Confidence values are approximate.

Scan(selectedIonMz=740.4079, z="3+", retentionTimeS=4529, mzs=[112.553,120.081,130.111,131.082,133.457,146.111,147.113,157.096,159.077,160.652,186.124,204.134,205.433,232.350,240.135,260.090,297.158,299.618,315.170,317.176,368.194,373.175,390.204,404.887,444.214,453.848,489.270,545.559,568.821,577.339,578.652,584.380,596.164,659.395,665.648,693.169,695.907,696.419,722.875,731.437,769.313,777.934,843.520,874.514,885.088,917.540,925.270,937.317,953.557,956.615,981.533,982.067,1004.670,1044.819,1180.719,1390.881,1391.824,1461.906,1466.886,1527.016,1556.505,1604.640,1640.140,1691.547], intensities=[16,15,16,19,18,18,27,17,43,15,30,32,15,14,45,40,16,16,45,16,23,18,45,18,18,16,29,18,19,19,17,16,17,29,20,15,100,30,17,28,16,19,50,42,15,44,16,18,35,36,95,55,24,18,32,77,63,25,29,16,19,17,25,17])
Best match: GTVGASGDLAPLSHLALGLVGEGK, 90%
Monoisotopic mass: 2218.1957 Da
Mass error: +2.8 ppm
Intensity explained: 36%
Cleavages seen: 9 of 23
Protein match: Histidine ammonia-lyase (HAL, P42357)
Species: Homo sapiens
Neutral mass: 2218.202 Da
Marked peaks: {"y1 +K": 147.113, "y2 +G": 204.134, "y4 +GE": 390.204, "y5 +V": 489.270, "y14++": 695.907, "y15++ +A": 731.437, "y21++": 981.533, "b2 +GT": 159.077, "b4 +VG": 315.170, "y2-H2O": 186.124, "y4-NH3": 373.175, "b3-H2O": 240.135, "b4-H2O": 297.158, "b5-H2O": 368.194, "a2": 131.082, "int SGD": 260.090}

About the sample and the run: The analysed material came from Homo sapiens. enzyme=trypsin. Fragmentation was done with HCD.